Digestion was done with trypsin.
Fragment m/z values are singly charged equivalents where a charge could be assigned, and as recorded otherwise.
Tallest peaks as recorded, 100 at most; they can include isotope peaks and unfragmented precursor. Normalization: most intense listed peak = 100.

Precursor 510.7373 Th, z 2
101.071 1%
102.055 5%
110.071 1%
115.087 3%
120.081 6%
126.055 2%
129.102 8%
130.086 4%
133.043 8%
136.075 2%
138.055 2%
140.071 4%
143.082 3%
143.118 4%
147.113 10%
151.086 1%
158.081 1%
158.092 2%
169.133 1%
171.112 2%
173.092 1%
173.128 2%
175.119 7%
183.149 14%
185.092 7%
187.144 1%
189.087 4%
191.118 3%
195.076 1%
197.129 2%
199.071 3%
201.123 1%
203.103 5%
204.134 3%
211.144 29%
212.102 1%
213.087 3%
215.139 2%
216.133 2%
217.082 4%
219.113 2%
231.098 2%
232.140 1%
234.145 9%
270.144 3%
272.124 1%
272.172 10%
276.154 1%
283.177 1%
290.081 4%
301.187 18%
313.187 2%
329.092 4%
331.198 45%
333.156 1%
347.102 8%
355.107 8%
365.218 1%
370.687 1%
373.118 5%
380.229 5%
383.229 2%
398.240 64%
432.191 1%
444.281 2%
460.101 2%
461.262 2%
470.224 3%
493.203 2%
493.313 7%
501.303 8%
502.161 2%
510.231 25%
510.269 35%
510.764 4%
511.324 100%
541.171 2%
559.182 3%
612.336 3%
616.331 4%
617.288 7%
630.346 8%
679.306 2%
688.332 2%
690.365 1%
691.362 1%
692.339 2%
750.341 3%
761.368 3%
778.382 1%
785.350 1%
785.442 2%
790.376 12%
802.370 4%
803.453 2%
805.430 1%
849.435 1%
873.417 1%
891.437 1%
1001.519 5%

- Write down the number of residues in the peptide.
  9 amino acid residues.

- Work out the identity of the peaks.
  147.113,y1 +K
234.145,y2 +S
331.198,y3 +P
444.281,y4 +I
501.303,y5 +G
630.346,y6 +E
790.376,y7 +C(cam)
231.098,b2 +ET
129.102,y1-H2O
130.086,y1-NH3
216.133,y2-H2O
313.187,y3-H2O
612.336,y6-H2O
873.417,y8-H2O
213.087,b2-H2O
373.118,b3-H2O
502.161,b4-H2O
559.182,b5-H2O
102.055,a1
203.103,a2
329.092,internal C(cam)EG-H2O
347.102,internal C(cam)EG
133.043,immonium C(cam)

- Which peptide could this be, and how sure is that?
  ETC(cam)EGIPSK
Confidence: almost certain, 99%

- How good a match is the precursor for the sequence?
  Calculated m/z: 510.7370; error: +0.7 ppm.

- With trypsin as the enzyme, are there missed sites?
  It has none.

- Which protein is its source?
  Uncharacterized protein LOC104225914 isoform X1 (LOC104225914, A0A1U7WN52, Nicotiana sylvestris), residues 677 to 685; number of other genes with the same peptide: 3.